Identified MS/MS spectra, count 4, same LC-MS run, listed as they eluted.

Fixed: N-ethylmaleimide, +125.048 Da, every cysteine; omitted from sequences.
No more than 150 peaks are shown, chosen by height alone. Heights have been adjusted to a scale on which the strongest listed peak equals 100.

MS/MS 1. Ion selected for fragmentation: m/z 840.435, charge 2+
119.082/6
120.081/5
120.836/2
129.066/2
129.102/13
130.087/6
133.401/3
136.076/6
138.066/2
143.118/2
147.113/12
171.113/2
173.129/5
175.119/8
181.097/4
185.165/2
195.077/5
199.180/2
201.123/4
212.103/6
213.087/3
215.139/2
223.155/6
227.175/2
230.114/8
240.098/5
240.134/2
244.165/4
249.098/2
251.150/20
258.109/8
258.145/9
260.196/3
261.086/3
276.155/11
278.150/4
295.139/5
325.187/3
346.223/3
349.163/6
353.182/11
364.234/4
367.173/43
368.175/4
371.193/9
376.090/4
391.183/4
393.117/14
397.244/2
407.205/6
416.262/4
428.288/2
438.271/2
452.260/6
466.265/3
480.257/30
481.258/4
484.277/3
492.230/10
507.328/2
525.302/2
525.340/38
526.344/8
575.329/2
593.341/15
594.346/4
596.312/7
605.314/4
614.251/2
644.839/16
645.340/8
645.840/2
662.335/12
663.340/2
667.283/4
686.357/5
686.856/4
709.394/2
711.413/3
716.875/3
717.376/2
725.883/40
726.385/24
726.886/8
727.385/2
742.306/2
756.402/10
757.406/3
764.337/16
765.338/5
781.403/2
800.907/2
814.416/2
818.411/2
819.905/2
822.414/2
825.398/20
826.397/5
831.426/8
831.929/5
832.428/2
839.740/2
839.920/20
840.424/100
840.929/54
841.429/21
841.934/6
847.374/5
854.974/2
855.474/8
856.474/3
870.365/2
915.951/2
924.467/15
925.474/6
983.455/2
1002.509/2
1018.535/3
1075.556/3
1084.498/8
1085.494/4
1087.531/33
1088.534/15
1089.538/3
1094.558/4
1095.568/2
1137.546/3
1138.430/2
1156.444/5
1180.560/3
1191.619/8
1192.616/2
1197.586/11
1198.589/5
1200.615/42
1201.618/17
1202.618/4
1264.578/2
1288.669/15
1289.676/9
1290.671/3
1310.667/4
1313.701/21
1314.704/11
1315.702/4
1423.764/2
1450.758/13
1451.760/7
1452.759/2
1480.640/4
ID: TQHLLYVYGLTDEK (0.99)
Peak identities: 129.102 [y1-H2O] | 130.087 [y1-NH3] | 136.076 [imm(Y)] | 143.118 [internal GL-CO] | 147.113 [y1] | 171.113 [internal GL] | 199.180 [internal LL-CO] | 212.103 [b2-H2O] | 213.087 [b2-NH3] | 215.139 [internal LT] | 223.155 [internal HL-CO] | 227.175 [internal LL] | 230.114 [b2] | 251.150 [internal HL] | 258.145 [y2-H2O] | 276.155 [y2] | 349.163 [b3-H2O] | 364.234 [internal HLL] | 367.173 [b3] | 368.175 [b3 M+1] | 391.183 [y3] | 452.260 [a4] | 480.257 [b4] | 481.258 [b4 M+1] | 492.230 [y4] | 575.329 [b5-H2O] | 593.341 [b5] | 594.346 [b5 M+1] | 605.314 [y5] | 662.335 [y6] | 663.340 [y6 M+1] | 716.875 [y12-H2O^2+] | 717.376 [y12-H2O^2+ M+1] | 725.883 [y12^2+] | 726.385 [y12^2+ M+1] | 726.886 [y12^2+ M+2] | 727.385 [y12^2+ M+3] | 756.402 [b6] | 757.406 [b6 M+1] | 781.403 [y13-NH3^2+] | 825.398 [y7] | 826.397 [y7 M+1] | 831.426 [prec-H2O^2+] | 831.929 [prec-H2O^2+ M+1] | 832.428 [prec-H2O^2+ M+2] | 855.474 [b7] | 856.474 [b7 M+1] | 924.467 [y8] | 925.474 [y8 M+1] | 1018.535 [b8] | 1075.556 [b9] | 1087.531 [y9] | 1088.534 [y9 M+1] | 1089.538 [y9 M+2] | 1200.615 [y10] | 1201.618 [y10 M+1] | 1202.618 [y10 M+2] | 1313.701 [y11] | 1314.704 [y11 M+1] | 1315.702 [y11 M+2] | 1450.758 [y12] | 1451.760 [y12 M+1] | 1452.759 [y12 M+2]

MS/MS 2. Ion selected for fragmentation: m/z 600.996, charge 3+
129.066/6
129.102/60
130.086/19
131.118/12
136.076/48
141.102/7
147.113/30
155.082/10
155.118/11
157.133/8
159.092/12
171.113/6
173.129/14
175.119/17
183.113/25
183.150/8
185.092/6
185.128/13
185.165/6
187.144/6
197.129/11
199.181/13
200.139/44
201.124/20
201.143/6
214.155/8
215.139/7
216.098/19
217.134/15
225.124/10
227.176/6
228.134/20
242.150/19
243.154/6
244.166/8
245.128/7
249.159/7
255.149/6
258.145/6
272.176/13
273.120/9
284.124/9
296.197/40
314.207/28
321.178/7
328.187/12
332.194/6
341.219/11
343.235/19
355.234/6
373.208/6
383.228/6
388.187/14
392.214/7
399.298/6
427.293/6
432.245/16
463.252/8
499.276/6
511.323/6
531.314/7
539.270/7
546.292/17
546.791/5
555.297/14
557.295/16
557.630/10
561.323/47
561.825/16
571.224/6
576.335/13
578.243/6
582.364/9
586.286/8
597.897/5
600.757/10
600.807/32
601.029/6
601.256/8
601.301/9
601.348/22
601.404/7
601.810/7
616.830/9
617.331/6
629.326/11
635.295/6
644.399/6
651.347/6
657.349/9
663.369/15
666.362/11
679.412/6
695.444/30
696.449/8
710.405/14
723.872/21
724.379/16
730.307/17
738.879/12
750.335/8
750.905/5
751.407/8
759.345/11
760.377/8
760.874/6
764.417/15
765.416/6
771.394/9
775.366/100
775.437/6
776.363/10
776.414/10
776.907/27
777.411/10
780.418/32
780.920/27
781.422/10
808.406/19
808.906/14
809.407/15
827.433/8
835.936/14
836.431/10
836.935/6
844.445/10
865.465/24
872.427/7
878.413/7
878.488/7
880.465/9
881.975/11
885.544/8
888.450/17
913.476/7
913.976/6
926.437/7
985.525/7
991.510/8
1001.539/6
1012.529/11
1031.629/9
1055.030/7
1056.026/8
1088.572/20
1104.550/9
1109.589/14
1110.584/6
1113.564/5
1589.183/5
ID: IQIDVLQLKDTSDGQK (0.90)
Peak identities: 129.102 [y1-H2O] | 130.086 [y1-NH3] | 147.113 [y1] | 214.155 [a2] | 225.124 [b2-NH3] | 242.150 [b2] | 243.154 [b2 M+1] | 258.145 [y2-NH3] | 332.194 [y3] | 355.234 [b3] | 616.830 [y11^2+] | 617.331 [y11^2+ M+1] | 635.295 [y6] | 657.349 [y12-H2O^2+] | 666.362 [y12^2+] | 723.872 [y13^2+] | 724.379 [y13^2+ M+1] | 750.335 [y7] | 780.418 [y14^2+] | 780.920 [y14^2+ M+1] | 781.422 [y14^2+ M+2] | 835.936 [y15-NH3^2+] | 836.431 [y15-NH3^2+ M+1] | 836.935 [y15-NH3^2+ M+2] | 844.445 [y15^2+] | 878.413 [y8] | 991.510 [y9]

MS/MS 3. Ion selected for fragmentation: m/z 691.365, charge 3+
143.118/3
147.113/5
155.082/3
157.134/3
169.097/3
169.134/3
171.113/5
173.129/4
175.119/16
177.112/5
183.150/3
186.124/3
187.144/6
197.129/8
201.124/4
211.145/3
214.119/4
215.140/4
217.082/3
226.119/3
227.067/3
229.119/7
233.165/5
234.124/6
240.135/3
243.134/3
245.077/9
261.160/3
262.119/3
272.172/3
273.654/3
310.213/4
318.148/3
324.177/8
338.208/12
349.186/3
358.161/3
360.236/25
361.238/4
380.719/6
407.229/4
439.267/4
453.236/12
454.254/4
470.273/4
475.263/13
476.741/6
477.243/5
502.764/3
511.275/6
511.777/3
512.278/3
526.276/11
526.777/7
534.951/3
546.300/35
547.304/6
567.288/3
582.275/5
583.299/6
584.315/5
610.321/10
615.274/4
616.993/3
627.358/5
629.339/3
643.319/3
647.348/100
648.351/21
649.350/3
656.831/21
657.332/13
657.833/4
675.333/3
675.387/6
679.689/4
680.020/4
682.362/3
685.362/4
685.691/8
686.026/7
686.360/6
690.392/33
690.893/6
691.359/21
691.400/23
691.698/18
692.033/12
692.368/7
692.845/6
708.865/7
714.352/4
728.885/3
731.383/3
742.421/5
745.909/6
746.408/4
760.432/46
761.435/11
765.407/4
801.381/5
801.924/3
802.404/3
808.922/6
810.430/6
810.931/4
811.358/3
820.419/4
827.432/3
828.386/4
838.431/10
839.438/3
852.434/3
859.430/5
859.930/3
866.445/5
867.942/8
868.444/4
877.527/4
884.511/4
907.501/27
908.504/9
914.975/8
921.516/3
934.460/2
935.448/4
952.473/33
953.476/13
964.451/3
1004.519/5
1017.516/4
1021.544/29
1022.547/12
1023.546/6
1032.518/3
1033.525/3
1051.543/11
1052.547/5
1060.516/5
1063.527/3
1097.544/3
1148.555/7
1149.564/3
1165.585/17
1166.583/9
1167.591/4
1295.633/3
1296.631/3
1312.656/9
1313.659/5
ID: [Gln->pyro-Glu]-QLLDEKQNVNFLTADGKR (0.99)
Peak identities: 175.119 [y1] | 186.124 [internal GK] | 187.144 [internal LT-CO] | 197.129 [a2] | 201.124 [internal LD-CO] | 214.119 [internal NV] | 215.140 [internal LT] | 217.082 [internal DE-CO] | 227.067 [internal DE-H2O] | 229.119 [internal LD] | 233.165 [internal FL-CO] | 234.124 [internal NF-CO] | 245.077 [internal DE] | 261.160 [internal FL] | 262.119 [internal NF] | 273.654 [y5^2+] | 310.213 [a3] | 324.177 [y6^2+] | 338.208 [b3] | 358.161 [internal LDE] | 360.236 [y3] | 361.238 [y3 M+1] | 380.719 [y7^2+] | 453.236 [b4] | 454.254 [y8^2+] | 470.273 [internal KQNV] | 475.263 [y4] | 476.741 [b8^2+] | 477.243 [b8^2+ M+1] | 502.764 [y9-NH3^2+] | 511.275 [y9^2+] | 511.777 [y9^2+ M+1] | 512.278 [y9^2+ M+2] | 526.276 [b9^2+] | 526.777 [b9^2+ M+1] | 546.300 [y5] | 547.304 [y5 M+1] | 582.275 [b5] | 583.299 [b10^2+] | 629.339 [y6-H2O] | 647.348 [y6] | 648.351 [y6 M+1] | 649.350 [y6 M+2] | 656.831 [b11^2+] | 657.332 [b11^2+ M+1] | 657.833 [b11^2+ M+2] | 685.362 [prec-H2O^3+] | 685.691 [prec-NH3^3+] | 686.026 [prec-NH3^3+ M+1] | 686.360 [prec-NH3^3+ M+2] | 742.421 [y7-H2O] | 745.909 [y13^2+] | 746.408 [y13^2+ M+1] | 760.432 [y7] | 761.435 [y7 M+1] | 810.430 [y14^2+] | 810.931 [y14^2+ M+1] | 820.419 [b7-H2O] | 838.431 [b7] | 839.438 [b7 M+1] | 859.430 [y15-NH3^2+] | 859.930 [y15-NH3^2+ M+1] | 867.942 [y15^2+] | 868.444 [y15^2+ M+1] | 907.501 [y8] | 908.504 [y8 M+1] | 934.460 [b8-H2O] | 935.448 [b8-NH3] | 952.473 [b8] | 953.476 [b8 M+1] | 1004.519 [y9-NH3] | 1021.544 [y9] | 1022.547 [y9 M+1] | 1023.546 [a9] | 1033.525 [b9-H2O] | 1051.543 [b9] | 1052.547 [b9 M+1] | 1148.555 [b10-NH3] | 1149.564 [b10-NH3 M+1] | 1165.585 [b10] | 1166.583 [b10 M+1] | 1167.591 [b10 M+2] | 1295.633 [b11-NH3] | 1296.631 [b11-NH3 M+1] | 1312.656 [b11] | 1313.659 [b11 M+1]

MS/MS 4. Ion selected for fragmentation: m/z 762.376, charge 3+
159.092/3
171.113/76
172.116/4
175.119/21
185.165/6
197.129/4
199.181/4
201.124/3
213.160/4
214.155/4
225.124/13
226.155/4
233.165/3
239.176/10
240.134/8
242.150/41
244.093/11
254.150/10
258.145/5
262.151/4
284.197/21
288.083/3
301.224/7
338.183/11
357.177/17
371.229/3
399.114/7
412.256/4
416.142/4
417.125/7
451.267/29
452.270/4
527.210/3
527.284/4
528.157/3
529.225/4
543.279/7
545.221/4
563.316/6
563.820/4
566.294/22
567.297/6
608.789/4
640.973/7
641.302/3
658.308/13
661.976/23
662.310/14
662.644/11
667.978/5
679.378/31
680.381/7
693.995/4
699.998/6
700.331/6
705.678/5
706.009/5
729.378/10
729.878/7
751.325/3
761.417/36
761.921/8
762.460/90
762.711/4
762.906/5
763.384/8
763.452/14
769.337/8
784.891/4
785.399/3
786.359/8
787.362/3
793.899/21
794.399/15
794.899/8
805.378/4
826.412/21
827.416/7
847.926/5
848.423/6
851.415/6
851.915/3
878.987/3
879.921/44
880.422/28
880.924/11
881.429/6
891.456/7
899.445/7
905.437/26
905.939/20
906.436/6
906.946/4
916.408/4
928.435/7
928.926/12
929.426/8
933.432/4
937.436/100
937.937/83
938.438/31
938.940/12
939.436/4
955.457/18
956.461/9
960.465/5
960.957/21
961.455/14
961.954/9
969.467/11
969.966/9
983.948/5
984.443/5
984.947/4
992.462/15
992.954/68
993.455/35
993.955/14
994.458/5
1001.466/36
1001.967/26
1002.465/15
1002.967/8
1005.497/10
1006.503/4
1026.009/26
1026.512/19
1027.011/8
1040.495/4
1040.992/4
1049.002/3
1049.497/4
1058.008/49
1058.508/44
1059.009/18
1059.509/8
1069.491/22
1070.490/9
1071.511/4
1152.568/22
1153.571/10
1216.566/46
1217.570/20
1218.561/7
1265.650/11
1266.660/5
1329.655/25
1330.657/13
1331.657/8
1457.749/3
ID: AVLQDGDEKIFNEM[Oxidation]LDLYR (0.99)
Peak identities: 171.113 [b2] | 172.116 [b2 M+1] | 175.119 [y1] | 185.165 [internal VL-CO] | 213.160 [internal VL] | 214.155 [internal LQ-CO] | 240.134 [internal EK-H2O] | 242.150 [internal LQ] | 244.093 [internal QD] | 258.145 [internal EK] | 284.197 [b3] | 288.083 [internal DGD] | 338.183 [y2] | 357.177 [internal LQD] | 371.229 [internal EKI] | 412.256 [b4] | 416.142 [internal QDGD] | 417.125 [internal DGDE] | 451.267 [y3] | 452.270 [y3 M+1] | 527.284 [b5] | 566.294 [y4] | 567.297 [y4 M+1] | 608.789 [y9^2+] | 667.978 [y16^3+] | 679.378 [y5] | 680.381 [y5 M+1] | 705.678 [y17^3+] | 706.009 [y17^3+ M+1] | 729.378 [y11^2+] | 729.878 [y11^2+ M+1] | 784.891 [y12-H2O^2+] | 785.399 [y12-H2O^2+ M+1] | 793.899 [y12^2+] | 794.399 [y12^2+ M+1] | 794.899 [y12^2+ M+2] | 826.412 [y6] | 827.416 [y6 M+1] | 847.926 [y14-CH4SO^2+] | 848.423 [y14-CH4SO^2+ M+1] | 851.415 [y13^2+] | 851.915 [y13^2+ M+1] | 879.921 [y14^2+] | 880.422 [y14^2+ M+1] | 880.924 [y14^2+ M+2] | 881.429 [y14^2+ M+3] | 891.456 [y7-CH4SO] | 905.437 [y15-CH4SO^2+] | 905.939 [y15-CH4SO^2+ M+1] | 906.436 [y15-CH4SO^2+ M+2] | 906.946 [y15-CH4SO^2+ M+3] | 928.435 [y15-H2O^2+] | 928.926 [y15-NH3^2+] | 929.426 [y15-NH3^2+ M+1] | 937.436 [y15^2+] | 937.937 [y15^2+ M+1] | 938.438 [y15^2+ M+2] | 938.940 [y15^2+ M+3] | 955.457 [y7] | 956.461 [y7 M+1] | 969.467 [y16-CH4SO^2+] | 969.966 [y16-CH4SO^2+ M+1] | 992.462 [y16-H2O^2+] | 992.954 [y16-NH3^2+] | 993.455 [y16-NH3^2+ M+1] | 993.955 [y16-NH3^2+ M+2] | 994.458 [y16-NH3^2+ M+3] | 1001.466 [y16^2+] | 1001.967 [y16^2+ M+1] | 1002.465 [y16^2+ M+2] | 1002.967 [y16^2+ M+3] | 1005.497 [y8-CH4SO] | 1006.503 [y8-CH4SO M+1] | 1026.009 [y17-CH4SO^2+] | 1026.512 [y17-CH4SO^2+ M+1] | 1027.011 [y17-CH4SO^2+ M+2] | 1049.002 [y17-H2O^2+] | 1049.497 [y17-H2O^2+ M+1] | 1058.008 [y17^2+] | 1058.508 [y17^2+ M+1] | 1059.009 [y17^2+ M+2] | 1059.509 [y17^2+ M+3] | 1069.491 [y8] | 1070.490 [y8 M+1] | 1152.568 [y9-CH4SO] | 1153.571 [y9-CH4SO M+1] | 1216.566 [y9] | 1217.570 [y9 M+1] | 1265.650 [y10-CH4SO] | 1266.660 [y10-CH4SO M+1] | 1329.655 [y10] | 1330.657 [y10 M+1] | 1331.657 [y10 M+2] | 1457.749 [y11]

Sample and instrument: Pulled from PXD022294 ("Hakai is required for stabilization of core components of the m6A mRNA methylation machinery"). The origin of the sample is Drosophila melanogaster. The sample: strain: S2R+; material: cells; genotype: control knockdown (lacZ dsRNA). Enzyme: trypsin. The fragmentation method was HCD, and the measurements were made on Q Exactive Plus.